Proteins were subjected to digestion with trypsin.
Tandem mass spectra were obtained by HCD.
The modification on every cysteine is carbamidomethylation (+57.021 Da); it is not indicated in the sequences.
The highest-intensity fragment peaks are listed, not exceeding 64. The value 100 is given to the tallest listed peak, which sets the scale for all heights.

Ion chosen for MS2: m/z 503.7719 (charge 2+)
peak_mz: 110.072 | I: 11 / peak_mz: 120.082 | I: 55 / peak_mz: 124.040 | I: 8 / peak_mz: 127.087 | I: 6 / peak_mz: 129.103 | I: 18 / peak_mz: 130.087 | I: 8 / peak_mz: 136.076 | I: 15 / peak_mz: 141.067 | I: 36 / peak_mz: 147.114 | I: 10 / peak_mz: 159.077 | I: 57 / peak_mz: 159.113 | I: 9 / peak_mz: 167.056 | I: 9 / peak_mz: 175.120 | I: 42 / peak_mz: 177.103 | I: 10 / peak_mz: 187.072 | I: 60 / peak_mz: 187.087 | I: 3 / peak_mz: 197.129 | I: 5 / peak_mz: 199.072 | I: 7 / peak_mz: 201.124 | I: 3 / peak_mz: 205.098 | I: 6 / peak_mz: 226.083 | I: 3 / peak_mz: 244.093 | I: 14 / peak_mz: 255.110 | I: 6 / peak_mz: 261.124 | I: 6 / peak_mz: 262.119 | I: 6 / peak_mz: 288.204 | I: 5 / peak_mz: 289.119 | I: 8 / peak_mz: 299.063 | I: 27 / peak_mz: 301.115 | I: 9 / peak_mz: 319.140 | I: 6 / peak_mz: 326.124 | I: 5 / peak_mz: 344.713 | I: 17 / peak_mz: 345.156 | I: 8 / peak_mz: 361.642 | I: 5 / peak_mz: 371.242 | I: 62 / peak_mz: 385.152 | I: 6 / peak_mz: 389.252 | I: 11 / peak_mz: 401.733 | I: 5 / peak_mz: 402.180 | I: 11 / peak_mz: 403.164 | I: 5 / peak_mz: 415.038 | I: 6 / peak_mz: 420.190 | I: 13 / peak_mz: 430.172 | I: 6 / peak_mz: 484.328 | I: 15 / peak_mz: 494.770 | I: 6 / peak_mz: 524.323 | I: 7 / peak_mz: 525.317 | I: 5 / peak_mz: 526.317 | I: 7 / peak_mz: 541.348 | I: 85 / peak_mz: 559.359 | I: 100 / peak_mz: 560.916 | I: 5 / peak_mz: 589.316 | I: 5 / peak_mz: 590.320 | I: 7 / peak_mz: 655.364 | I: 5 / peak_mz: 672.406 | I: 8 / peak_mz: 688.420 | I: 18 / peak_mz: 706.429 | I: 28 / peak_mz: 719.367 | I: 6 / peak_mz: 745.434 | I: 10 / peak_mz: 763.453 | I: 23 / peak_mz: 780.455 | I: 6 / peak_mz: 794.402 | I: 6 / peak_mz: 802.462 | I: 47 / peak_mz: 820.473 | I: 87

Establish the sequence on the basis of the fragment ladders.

Precursor (2+) at m/z 503.7719: neutral mass 1005.529 Da.

For the y series, read from the C-terminus and start from water plus a proton (19.018):
y1 175.120: +156.102 = R
y2 288.204: +113.084 = L/I
y3 389.252: +101.048 = T
y5 559.359: +170.107 = tentatively A + V, or G + L/I, order unknown
y6 706.429: +147.070 = F
y7 763.453: +57.024 = G
y8 820.473: +57.020 = G
The whole peptide (MH+) lies 186.06 above the last y ion, matching tentatively W, or A + D, or E + G, order unknown

Stepping through the b ions from the N-terminus, beginning from a proton (1.007):
b(n) 187.072: +186.065 = tentatively W, or A + D, or E + G, order unknown
b(n) 244.093: +57.021 = G
b(n) 301.115: +57.022 = G

Combined: (186.065 Da)GGF(170.107 Da)TLR. These steps give only the mass of each gap. L = Leu or Ile.

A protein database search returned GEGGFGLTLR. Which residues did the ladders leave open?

GE accounts for the 186.065 gap (calc. 186.064).
GL accounts for the 170.107 gap (calc. 170.106).
The peptide's calculated mass is 1005.524 Da.

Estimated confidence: 99%
Fragment matches: 559.359 is y5, 820.473 is y8, 541.348 is y5-H2O, 371.242 is y3-H2O, 187.072 is b2, 159.077 is a2, 120.082 is imm. F, 802.462 is y8-H2O, 175.120 is y1, 706.429 is y6, 763.453 is y7, 688.420 is y6-H2O, 344.713 is y6-H2O²⁺, 484.328 is y4-H2O, 244.093 is b3, 389.252 is y3, 745.434 is y7-H2O, 177.103 is internal GF-CO, 301.115 is b4, 319.140 is internal GGFG, 205.098 is internal GF, 262.119 is internal GGF, 494.770 is parent-H2O²⁺, 430.172 is b5-H2O, 288.204 is y2, 401.733 is y8-H2O²⁺, 226.083 is b3-H2O